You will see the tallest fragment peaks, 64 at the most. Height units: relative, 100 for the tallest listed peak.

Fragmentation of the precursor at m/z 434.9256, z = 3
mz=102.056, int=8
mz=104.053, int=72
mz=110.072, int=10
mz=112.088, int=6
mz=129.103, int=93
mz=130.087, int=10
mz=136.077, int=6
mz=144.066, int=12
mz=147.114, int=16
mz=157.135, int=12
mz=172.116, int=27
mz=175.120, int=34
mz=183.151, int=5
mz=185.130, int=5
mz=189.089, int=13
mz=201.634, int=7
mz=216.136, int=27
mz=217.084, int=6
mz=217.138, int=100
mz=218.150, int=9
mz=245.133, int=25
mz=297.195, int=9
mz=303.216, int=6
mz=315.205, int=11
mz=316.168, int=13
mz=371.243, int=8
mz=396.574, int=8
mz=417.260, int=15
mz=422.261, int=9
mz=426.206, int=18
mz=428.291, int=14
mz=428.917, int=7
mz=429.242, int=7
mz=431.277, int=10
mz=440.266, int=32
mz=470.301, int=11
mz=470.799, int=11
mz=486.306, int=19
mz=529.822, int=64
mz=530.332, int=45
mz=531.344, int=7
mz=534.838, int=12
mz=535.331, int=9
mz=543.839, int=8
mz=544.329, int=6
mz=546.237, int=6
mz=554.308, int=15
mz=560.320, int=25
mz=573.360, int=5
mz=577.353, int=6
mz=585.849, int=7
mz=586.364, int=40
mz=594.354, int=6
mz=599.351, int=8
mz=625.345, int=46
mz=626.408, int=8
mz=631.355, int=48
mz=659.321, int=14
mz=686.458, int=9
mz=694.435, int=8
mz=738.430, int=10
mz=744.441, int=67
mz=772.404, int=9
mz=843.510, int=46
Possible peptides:
- MLSKVLAEQKR [99%]
PTMs: none | Formula: C56H103N17O16S | Calculated monoisotopic mass: 1301.7489 Da | Intensity explained: 53% | Backbone bonds with an ion: 10 of 10 | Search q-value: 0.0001 | From protein: Interconverting Keto-and Enol-Groups (DEACI_1564, A0A8S0W887) | Position in protein: 56-66 | Taxon: Acididesulfobacillus acetoxydans | Measured neutral mass: 1301.755 Da | Residues whose order the peaks leave open: none
Ion assignments: E immonium = 102.06; M immonium = 104.05; R-NH3 immonium = 112.09; LA-CO internal = 157.14; y1 = 175.12; LA internal = 185.13; SK internal = 216.14; a2 = 217.14; b2 = 245.13; SKV-H2O internal = 297.20; y2 = 303.22; SKV internal = 315.21; y7++ = 422.26; LSKV internal = 428.29; y3 = 431.28; y8++ = 486.31; y9++ = 529.82; y4 = 560.32; y10++ = 586.36; y5 = 631.36; y6 = 744.44; y7 = 843.51
Probable co-eluting peptide: MLANPAPR, 2+, precursor 435.24. Ions: b3 = 316.17; y4 = 440.27; y5 = 554.31; y6 = 625.35; y7 = 738.43

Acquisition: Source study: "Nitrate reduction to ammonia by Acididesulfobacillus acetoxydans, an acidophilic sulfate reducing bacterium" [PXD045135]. Sample origin: Acididesulfobacillus acetoxydans. Sample details: strain: DSM 29876; material: cells; medium: anoxic basal medium with glycerol and yeast extract; time: mid-exponential phase; treatment: sulfate as electron acceptor (20 mM sulfate). The proteins were cleaved with trypsin. Setup: Orbitrap Exploris 480, HCD.